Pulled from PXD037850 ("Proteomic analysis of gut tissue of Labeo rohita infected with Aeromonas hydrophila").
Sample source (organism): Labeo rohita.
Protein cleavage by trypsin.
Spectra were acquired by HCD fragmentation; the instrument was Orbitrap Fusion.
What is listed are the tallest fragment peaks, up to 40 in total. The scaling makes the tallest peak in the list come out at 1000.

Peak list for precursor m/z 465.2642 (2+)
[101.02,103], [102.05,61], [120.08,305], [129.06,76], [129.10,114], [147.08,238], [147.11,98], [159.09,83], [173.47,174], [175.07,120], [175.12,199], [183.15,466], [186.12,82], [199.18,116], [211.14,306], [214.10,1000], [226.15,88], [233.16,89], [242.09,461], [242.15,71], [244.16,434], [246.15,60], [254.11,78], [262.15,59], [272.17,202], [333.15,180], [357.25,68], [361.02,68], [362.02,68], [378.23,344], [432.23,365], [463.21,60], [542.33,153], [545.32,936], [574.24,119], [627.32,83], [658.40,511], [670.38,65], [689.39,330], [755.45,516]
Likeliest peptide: SSPLLWAR, probability 0.99
Chemical formula: C43H68N12O11 | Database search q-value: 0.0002 | Source protein: Myeloid-associated differentiation marker-like protein (ROHU_015461, A0A498NPY9) | Protein's organism: Labeo rohita | Measured neutral mass: 928.514 Da | Order taken from the database: none
Annotation:
  147.08 a2
  159.09 immonium W
  175.07 b2
  175.12 y1
  246.15 y2
  254.11 b3-H2O
  378.23 y6++
  432.23 y3
  545.32 y4
  658.40 y5
  755.45 y6